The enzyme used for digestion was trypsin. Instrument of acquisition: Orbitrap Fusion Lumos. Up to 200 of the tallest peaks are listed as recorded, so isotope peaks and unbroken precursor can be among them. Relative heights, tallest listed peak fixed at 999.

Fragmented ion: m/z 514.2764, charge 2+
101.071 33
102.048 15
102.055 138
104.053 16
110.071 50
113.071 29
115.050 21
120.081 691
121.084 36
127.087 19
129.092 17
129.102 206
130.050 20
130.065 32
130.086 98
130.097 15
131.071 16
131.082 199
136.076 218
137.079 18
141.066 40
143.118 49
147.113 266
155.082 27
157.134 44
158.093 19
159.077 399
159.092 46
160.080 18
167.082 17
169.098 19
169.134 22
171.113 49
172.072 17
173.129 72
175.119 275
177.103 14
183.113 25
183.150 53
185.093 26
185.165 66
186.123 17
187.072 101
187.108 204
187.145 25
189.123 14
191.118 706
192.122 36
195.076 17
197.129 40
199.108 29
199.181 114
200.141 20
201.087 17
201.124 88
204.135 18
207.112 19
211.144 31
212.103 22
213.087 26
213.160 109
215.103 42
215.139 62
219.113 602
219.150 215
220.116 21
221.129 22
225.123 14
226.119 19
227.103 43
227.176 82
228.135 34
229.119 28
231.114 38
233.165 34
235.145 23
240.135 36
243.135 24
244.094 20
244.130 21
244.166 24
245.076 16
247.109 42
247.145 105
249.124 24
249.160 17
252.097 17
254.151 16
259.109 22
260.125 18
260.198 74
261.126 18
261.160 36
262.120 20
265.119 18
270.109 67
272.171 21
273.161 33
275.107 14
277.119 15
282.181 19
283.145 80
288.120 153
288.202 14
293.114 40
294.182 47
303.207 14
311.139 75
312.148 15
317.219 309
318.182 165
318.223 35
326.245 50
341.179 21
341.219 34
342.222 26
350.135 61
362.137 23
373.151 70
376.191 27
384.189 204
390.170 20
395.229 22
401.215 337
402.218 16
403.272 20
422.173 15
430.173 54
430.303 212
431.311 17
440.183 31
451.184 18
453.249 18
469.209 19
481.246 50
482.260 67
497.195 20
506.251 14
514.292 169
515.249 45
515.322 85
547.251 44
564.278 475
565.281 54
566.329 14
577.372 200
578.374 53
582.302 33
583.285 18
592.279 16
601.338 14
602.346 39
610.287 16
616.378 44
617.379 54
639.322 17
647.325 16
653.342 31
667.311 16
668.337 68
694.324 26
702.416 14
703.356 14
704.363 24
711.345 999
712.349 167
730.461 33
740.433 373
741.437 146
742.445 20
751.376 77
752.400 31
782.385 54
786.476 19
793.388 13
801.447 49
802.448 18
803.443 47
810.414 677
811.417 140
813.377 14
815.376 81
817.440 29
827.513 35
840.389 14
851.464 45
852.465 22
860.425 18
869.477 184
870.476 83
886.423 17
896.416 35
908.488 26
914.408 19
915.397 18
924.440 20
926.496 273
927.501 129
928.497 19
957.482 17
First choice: TGEYFIGLK
Estimated confidence: 99%
Modified residues: none | Elemental formula: C49H74N10O14 | Error: -0.3 ppm | Backbone bonds with an ion: 8 of 8 | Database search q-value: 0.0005 | Observed mass: 1026.538 Da
Assigned peaks: 102.06 is imm. E | 120.08 is imm. F | 121.08 is imm. F isotope | 129.10 is y1-H2O | 130.09 is y1-NH3 | 131.08 is a2 | 136.08 is imm. Y | 137.08 is imm. Y isotope | 141.07 is b2-H2O | 147.11 is y1 | 159.08 is b2 | 160.08 is b2 isotope | 260.13 is a3 | 260.20 is y2 | 270.11 is b3-H2O | 288.12 is b3 | 317.22 is y3 | 318.18 is int(FIG) | 318.22 is y3 isotope | 350.14 is int(GEY) | 422.17 is int(EYF-H2O) | 430.30 is y4 | 440.18 is int(EYF) | 451.18 is b4 | 481.25 is int(YFIG) | 577.37 is y5 | 578.37 is y5 isotope | 740.43 is y6 | 741.44 is y6 isotope | 742.45 is y6 2nd isotope | 851.46 is y7-H2O | 852.47 is y7-H2O isotope | 869.48 is y7 | 870.48 is y7 isotope | 908.49 is y8-H2O | 926.50 is y8 | 927.50 is y8 isotope | 928.50 is y8 2nd isotope